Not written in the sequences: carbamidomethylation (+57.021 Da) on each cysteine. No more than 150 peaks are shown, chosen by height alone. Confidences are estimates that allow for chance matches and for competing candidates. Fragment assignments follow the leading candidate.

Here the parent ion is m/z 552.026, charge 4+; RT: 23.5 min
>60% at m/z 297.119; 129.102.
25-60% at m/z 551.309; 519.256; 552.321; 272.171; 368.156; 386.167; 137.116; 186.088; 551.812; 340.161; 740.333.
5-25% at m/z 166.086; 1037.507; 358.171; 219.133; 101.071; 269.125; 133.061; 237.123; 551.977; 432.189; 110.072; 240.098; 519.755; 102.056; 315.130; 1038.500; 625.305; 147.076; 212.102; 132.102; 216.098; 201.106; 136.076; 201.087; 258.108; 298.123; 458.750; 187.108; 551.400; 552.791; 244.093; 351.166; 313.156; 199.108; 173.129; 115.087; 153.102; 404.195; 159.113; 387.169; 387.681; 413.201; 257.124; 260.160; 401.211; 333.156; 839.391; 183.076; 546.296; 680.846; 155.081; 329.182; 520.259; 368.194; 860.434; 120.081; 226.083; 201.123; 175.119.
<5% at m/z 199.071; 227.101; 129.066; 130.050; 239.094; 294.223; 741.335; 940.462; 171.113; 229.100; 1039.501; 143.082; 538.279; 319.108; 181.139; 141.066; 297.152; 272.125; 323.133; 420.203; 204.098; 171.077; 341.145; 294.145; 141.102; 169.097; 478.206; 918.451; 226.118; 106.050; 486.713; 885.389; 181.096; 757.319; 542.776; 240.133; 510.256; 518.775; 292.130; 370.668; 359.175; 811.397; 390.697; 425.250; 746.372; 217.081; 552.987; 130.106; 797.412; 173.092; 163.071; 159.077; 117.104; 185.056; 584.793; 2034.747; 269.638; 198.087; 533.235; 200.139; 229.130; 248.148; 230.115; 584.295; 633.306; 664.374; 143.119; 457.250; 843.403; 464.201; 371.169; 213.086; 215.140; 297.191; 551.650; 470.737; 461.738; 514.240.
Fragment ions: 175.119 y1, 272.171 y2, 401.211 y3, 538.279 y4, 269.638 y4^2, 625.305 y5, 313.156 y5^2, 740.333 y6, 370.668 y6^2, 839.391 y7, 420.203 y7^2, 940.462 y8, 1037.507 y9, 519.256 y9^2, 633.306 y11^2, 200.139 b2, 425.250 b5, 518.775 b10^2, 584.295 b11^2, 520.259 y4-H2O, 240.133 b3-NH3, 120.081 b3-H2O^2, 169.097 b4-NH3^2, 664.374 b7-H2O, 461.738 b9-NH3^2, 510.256 b10-NH3^2, 101.071 immonium Q, 102.056 immonium E, 110.072 immonium H, 371.169 y6^2 isotope, 519.755 y9^2 isotope, 584.793 b11^2 isotope, 741.335 y6 isotope
Peptide: KAGPAKEQEPMPTVDSHEPR isolated at M+1
Match probability: 90%
Mods: none | Formula: C93H150N28O32S | Intensity explained: 21% | Bond coverage: 13 of 19 | Species: Homo sapiens | Measured neutral mass: 2204.075 Da (M+1 peak) | Residues the ladder does not order: K1-A2, G3-A5, K6-E9

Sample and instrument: Sampled organism(s): Homo sapiens. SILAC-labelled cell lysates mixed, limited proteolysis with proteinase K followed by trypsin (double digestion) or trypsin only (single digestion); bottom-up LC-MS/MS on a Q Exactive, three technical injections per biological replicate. Experimental condition: strain: MCF-7; material: cell lysate; method: SILAC, Q Exactive; silac pair: MCF-7 vs MCF-7 control. Protease for the digest: trypsin. Note that fragmentation was by HCD.